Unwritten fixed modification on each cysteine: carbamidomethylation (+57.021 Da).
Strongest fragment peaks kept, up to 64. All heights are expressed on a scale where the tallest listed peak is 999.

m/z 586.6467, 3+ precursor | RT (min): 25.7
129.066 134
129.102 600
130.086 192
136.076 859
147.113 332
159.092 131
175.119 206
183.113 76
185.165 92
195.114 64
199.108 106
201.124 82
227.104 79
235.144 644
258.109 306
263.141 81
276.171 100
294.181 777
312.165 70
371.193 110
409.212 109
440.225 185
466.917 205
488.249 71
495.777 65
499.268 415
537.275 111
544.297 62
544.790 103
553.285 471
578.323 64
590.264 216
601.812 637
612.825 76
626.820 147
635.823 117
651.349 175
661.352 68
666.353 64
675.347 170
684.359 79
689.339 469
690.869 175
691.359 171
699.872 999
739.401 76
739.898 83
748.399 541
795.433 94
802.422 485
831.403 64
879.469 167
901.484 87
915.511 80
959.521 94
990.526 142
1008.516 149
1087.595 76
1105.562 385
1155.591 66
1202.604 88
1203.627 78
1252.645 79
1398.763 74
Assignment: YVPPEGRPPKLDDFK
P(correct): 0.99
Alternatives: none close
Elemental formula: C82H124N20O23
Precursor error: +2.0 ppm
Bond coverage: 7 of 14
Precursor neutral mass: 1756.918 Da
Stretches of unproven order: Y1-V2, E5-R7, P8-D12
Explained peaks:
m/z 147.113: y1
m/z 294.181: y2
m/z 409.212: y3
m/z 959.521: y8
m/z 651.349: y11 2+
m/z 699.872: y12 2+
m/z 466.917: y12 3+
m/z 748.399: y13 2+
m/z 499.268: y13 3+
m/z 263.141: b2
m/z 129.102: y1-H2O
m/z 130.086: y1-NH3
m/z 276.171: y2-H2O
m/z 690.869: y12-H2O 2+
m/z 691.359: y12-NH3 2+
m/z 739.401: y13-H2O 2+
m/z 440.225: b8-NH3 2+
m/z 666.353: b12-H2O 2+
m/z 235.144: a2
m/z 879.469: prec 2+
m/z 195.114: internal PP
m/z 199.108: internal PE-CO
m/z 227.104: internal PE
m/z 537.275: internal PPEGR
m/z 136.076: Y immonium
m/z 739.898: y13-H2O 2+ iso1

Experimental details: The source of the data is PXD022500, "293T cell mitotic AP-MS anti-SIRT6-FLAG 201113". Organism of origin: Homo sapiens. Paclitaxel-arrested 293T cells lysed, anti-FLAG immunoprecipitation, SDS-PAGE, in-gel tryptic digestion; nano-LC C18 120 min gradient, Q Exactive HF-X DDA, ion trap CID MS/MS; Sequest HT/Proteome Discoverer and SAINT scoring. Experimental condition: strain: HEK293T; material: cells; treatment: paclitaxel (mitotic arrest); time: mitosis; medium: DMEM with 10% fetal bovine serum; extract: anti-FLAG immunoprecipitation, in-gel digest. Proteolysis was carried out with trypsin. Acquired with HCD fragmentation.